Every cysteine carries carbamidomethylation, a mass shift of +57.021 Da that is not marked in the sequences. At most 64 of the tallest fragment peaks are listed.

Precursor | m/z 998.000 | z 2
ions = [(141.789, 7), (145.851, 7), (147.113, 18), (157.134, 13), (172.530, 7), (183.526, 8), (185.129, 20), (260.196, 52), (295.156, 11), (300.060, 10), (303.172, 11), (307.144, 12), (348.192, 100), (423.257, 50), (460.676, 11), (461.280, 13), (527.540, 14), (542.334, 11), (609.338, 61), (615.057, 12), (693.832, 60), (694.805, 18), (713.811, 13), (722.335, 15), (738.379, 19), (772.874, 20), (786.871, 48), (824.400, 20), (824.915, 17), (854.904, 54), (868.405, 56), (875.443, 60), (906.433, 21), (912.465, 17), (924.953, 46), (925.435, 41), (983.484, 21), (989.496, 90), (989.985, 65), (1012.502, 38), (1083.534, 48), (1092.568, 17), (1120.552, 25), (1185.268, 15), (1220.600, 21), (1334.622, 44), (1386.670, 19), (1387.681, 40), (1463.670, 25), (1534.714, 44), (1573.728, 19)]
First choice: ALYLAENHAHHEWYLK
P(correct): 99%
Also possible: none found
Modified residues: none | Elemental formula: C94H131N25O24 | Matched intensity: 68% | Backbone bonds with an ion: 14 of 15 | From protein: Vacuolar protein sorting-associated protein 11 homolog (VPS11, Q9H270) | Observed mass: 1993.985 Da | Stretches of unproven order: A1-L2
Interpreted peaks:
147.113  y1
157.134  a2
185.129  b2
260.196  y2
348.192  b3
423.257  y3
461.280  b4
609.338  y4
693.832  b12^2
738.379  y5
786.871  b13^2
824.400  y13^2
868.405  b14^2
875.443  y6
912.465  b8
924.953  b15^2
983.484  b9
989.496  precursor-NH3^2
1012.502  y7
1083.534  y8
1120.552  b10
1220.600  y9
1334.622  y10
1386.670  b12
1463.670  y11
1534.714  y12

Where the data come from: The sample under study is from Homo sapiens. Recorded for this sample: material: peripheral blood mononuclear cell nuclear extract; treatment: none (nuclear proteome); extract: nuclear extract, FASP digest; method: label-free, SAX fractionation; fraction: SAX pH 5. Precursors were fragmented using HCD.